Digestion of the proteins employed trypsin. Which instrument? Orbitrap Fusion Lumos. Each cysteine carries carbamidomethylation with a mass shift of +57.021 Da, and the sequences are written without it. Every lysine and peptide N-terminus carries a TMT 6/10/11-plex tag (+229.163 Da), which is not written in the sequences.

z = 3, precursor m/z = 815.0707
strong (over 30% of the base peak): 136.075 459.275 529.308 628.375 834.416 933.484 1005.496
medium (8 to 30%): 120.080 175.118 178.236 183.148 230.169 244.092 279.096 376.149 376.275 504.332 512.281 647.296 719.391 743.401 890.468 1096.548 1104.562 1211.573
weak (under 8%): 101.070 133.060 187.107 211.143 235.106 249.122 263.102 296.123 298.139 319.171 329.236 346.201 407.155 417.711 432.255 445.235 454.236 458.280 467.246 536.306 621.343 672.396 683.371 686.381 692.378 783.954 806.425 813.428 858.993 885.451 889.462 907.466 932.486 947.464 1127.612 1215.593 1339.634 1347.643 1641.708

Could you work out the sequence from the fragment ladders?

The 3+ precursor ion, m/z 815.0707, has neutral mass 2442.190 Da.

Take water plus a proton (19.018) as the start and read the y series from the C-terminus:
y1 175.118: +156.100 = R
y3 319.171: +144.053 = possibly G + S
y4 432.255: +113.084 = L/I
y5 529.308: +97.053 = P
y6 628.375: +99.067 = V
y7 743.401: +115.026 = D
y8 890.468: +147.067 = F
y9 1005.496: +115.028 = D
y10 1104.562: +99.066 = V
y12 1347.643: +243.081 = possibly D + Q, or E + N, or G + W
End of the y ladder to MH+: 1095.55 = an unread stretch

b series, N-terminal end first, starting from the mass of a proton (1.007):
b2 459.275: +458.268 = possibly Q + T, after taking off the terminal +229.16
b4 719.391: +260.116 = possibly L/I + M(+15.99), or P + Y
b5 834.416: +115.025 = D
b6 933.484: +99.068 = V
b7 1096.548: +163.064 = Y
b8 1211.573: +115.025 = D
b9 1339.634: +128.061 = Q

Combined: <gap 458.268><gap 260.116>DVYDQVDFDVPL<gap 144.053>R. These steps give only the mass of each gap. L is written for L/I.

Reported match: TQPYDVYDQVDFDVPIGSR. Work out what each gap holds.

458.268 Da is [TMT6plex]-TQ, whose residues add up to 458.269.
260.116 Da is PY, whose residues add up to 260.116.
144.053 Da is GS, whose residues add up to 144.053.
The whole peptide comes to 2442.191 Da, against 2442.190 measured.

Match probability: 0.99
Marked peaks:
101.070  immonium Q
120.080  immonium F
136.075  immonium Y
175.118  y1
183.148  internal PI-CO
211.143  internal PI
230.169  tag ion
235.106  internal DF-CO
244.092  internal DQ
263.102  internal DF
279.096  internal YD
319.171  y3
376.149  internal PYD
407.155  internal YDQ
432.255  y4
459.275  b2
512.281  y5-NH3
529.308  y5
628.375  y6
719.391  b4
743.401  y7
834.416  b5
890.468  y8
933.484  b6
1005.496  y9
1096.548  b7
1104.562  y10
1211.573  b8
1215.593  y11-NH3
1339.634  b9
1347.643  y12
Probably co-isolated: DLYANTVLSGGTTMYPGIADR [z=3] - b2 458.280, b3 621.343, b4 692.378, b5 806.425, b6 907.466